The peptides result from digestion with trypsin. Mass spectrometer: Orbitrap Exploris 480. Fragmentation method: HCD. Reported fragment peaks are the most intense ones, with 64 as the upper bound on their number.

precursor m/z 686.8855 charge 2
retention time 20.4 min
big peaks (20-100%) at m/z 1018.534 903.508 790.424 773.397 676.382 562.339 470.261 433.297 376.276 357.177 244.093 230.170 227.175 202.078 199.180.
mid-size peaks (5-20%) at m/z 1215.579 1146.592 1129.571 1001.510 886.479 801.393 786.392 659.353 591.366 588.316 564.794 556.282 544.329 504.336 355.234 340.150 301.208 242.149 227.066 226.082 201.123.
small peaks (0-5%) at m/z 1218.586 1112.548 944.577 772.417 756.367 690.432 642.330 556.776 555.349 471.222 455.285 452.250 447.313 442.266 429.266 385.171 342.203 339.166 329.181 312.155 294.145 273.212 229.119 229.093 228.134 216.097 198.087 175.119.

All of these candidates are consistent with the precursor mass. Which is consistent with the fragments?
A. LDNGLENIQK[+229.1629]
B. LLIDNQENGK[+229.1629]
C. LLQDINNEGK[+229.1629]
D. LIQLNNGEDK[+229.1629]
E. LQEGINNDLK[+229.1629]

Answer: C (LLQDINNEGK[+229.1629]). The matched b and y ions number 4 for A, 6 for B, 11 for C, 5 for D and 2 for E.

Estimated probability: 99%
Ions assigned:
199.180 a2
201.123 internal-DI-CO
216.097 internal-QD-CO
227.175 b2
228.134 internal-IN
229.093 internal-NN
229.119 internal-DI
230.170 cleaved tag
242.149 internal-LQ
244.093 internal-QD
355.234 b3
357.177 internal-LQD
376.276 y1
433.297 y2
442.266 a4
470.261 b4
471.222 internal-QDIN
544.329 y3-H2O
562.339 y3
564.794 y8-H2O++
659.353 y4-NH3
676.382 y4
772.417 y5-H2O
773.397 y5-NH3
790.424 y5
886.479 y6-NH3
903.508 y6
1001.510 y7-NH3
1018.534 y7
1129.571 y8-NH3
1146.592 y8